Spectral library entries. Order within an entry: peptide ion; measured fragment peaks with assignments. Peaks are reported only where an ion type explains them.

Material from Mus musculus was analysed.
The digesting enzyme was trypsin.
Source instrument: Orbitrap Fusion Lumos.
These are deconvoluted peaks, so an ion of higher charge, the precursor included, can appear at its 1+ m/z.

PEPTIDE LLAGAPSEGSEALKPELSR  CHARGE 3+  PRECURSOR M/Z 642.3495
[157.10, 1] <internal-PS-CO>
[175.12, 2] <y1>
[185.09, 2] <internal-PS>
[185.13, 1] <internal-LA>
[199.18, 23] <a2>
[200.10, 3] <internal-AGA>
[227.18, 12] <b2>
[242.15, 5] <internal-LAG>
[262.15, 1] <y2>
[296.12, 2] <internal-PSE-H2O>
[313.19, 5] <internal-LAGA>
[314.14, 3] <internal-PSE>
[355.24, 1] <b4>
[371.16, 2] <internal-PSEG>
[375.24, 3] <y3>
[398.28, 3] <a5>
[426.27, 1] <b5>
[565.32, 1] <y10 2+>
[601.33, 35] <y5>
[649.35, 2] <y12-H2O 2+>
[729.43, 14] <y6>
[785.91, 7] <y15 2+>
[842.51, 9] <y7>
[906.47, 2] <y18 2+>
[913.55, 12] <y8>
[1042.59, 7] <y9>
[1129.62, 6] <y10>
[1186.64, 24] <y11>
[1315.69, 13] <y12>
[1384.71, 2] <y13-H2O>
[1402.72, 22] <y13>
[1481.76, 9] <y14-H2O>
[1499.77, 100] <y14>
[1627.83, 14] <y16>
[1680.84, 2] <y17-H2O>
[1698.87, 34] <y17>
Confidence: 99%

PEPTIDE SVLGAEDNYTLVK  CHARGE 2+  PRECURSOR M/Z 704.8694
[129.07, 2] <internal-GA>
[129.10, 5] <y1-H2O>
[130.09, 5] <y1-NH3>
[136.08, 3] <imm Y>
[143.12, 2] <internal-LG-CO>
[147.11, 14] <y1>
[159.11, 62] <a2>
[171.11, 12] <internal-LG>
[187.11, 37] <b2>
[201.09, 3] <internal-AE>
[242.15, 7] <internal-LGA>
[246.18, 7] <y2>
[282.18, 4] <b3-H2O>
[300.19, 4] <b3>
[339.20, 3] <b4-H2O>
[357.22, 2] <b4>
[359.27, 5] <y3>
[428.25, 2] <b5>
[460.31, 12] <y4>
[494.19, 2] <internal-DNYT>
[623.38, 6] <y5>
[737.42, 11] <y6>
[852.45, 25] <y7>
[981.49, 32] <y8>
[1052.53, 24] <y9>
[1091.53, 5] <y10-H2O>
[1109.55, 100] <y10>
[1222.63, 36] <y11>
Confidence: 99%